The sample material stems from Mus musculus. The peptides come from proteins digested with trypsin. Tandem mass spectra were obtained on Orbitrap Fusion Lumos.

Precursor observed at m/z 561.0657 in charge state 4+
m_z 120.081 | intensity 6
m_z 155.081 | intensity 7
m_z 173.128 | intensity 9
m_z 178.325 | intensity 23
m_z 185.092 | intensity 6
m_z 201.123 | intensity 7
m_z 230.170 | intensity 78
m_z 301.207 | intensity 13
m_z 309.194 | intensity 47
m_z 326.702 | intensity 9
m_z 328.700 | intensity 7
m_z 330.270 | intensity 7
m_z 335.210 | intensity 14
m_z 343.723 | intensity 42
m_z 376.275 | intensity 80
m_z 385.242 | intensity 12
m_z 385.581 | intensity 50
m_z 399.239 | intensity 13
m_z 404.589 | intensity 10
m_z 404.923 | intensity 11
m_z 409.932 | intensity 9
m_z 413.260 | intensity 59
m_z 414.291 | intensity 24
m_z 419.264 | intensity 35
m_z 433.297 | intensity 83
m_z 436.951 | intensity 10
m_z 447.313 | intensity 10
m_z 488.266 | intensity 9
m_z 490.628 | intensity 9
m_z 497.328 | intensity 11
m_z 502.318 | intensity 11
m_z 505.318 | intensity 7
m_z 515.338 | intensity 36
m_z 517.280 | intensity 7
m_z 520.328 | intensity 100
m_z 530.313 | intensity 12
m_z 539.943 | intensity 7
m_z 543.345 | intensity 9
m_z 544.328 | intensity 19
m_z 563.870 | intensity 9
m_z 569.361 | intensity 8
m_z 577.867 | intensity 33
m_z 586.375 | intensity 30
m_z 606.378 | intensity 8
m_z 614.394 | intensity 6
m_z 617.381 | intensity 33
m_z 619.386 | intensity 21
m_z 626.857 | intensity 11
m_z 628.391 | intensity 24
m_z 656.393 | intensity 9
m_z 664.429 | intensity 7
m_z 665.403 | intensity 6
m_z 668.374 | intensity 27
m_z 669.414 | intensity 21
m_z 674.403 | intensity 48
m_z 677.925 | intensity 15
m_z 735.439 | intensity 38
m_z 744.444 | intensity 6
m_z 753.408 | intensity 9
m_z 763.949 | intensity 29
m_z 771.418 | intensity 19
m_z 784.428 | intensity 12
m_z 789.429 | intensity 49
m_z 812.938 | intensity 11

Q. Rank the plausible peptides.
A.
- (+229.16)-AITAT(+79.97)QK(+229.16)TVDGPSGK(+229.16) 99%

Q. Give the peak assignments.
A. 520.328 -> y3, 433.297 -> y2, 376.275 -> y1, 230.170 -> cleaved tag, 789.429 -> y6, 674.403 -> y5, 309.194 -> y4^2+, 735.439 -> b10-98^2+, 515.338 -> b3, 577.867 -> b7-98^2+, 617.381 -> y4, 586.375 -> b4, 763.949 -> b11-98^2+, 668.374 -> b8-18^2+, 628.391 -> b8-98^2+, 414.291 -> b2, 669.414 -> b5-98, 771.418 -> y6-18, 677.925 -> b9-98^2+, 301.207 -> b1, 784.428 -> b10^2+, 812.938 -> b11^2+, 497.328 -> b3-18, 502.318 -> y3-18, 626.857 -> b7^2+, 656.393 -> y5-18, 173.128 -> int(TV-28), 155.081 -> int(GP), 328.700 -> y5-18^2+, 201.123 -> int(TV), 185.092 -> int(PS)

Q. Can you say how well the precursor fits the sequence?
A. The calculated m/z is 561.0669, so the error is -2.2 ppm.

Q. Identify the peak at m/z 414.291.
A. m/z 414.291 is identified as b2, representing the first 2 residues (AI), charge 1+.